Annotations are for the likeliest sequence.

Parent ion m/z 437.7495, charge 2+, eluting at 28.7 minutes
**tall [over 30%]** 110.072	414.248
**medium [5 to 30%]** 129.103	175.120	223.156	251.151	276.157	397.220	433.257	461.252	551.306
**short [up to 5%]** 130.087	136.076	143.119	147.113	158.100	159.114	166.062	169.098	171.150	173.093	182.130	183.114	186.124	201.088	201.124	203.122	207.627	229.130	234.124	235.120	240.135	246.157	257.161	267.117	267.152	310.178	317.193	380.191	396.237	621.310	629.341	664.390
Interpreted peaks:
175.12: y1 +R
246.16: y2 +A
317.19: y3 +A
414.25: y4 +P
207.63: y4++
551.31: y5 +H
276.16: y5++
664.39: y6 +L
461.25: b4
629.34: b6 +PA
229.13: y2-NH3
396.24: y4-H2O
397.22: y4-NH3
183.11: a2
433.26: a4
169.10: internal PA
223.16: internal LH-CO
235.12: internal HP
240.14: internal PAA
251.15: internal LH
110.07: imm H
Match: (pyro)-QVLHPAAR
Conf.: 99%
Other possibilities: n/a
Mods: cyclisation to pyroglutamate on the N-terminus; Precursor mass error: +2.7 ppm; Intensity explained: 82%; Cleavages seen: 6 of 7; Species: Homo sapiens

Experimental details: organism=Homo sapiens. Spectra were acquired by HCD fragmentation.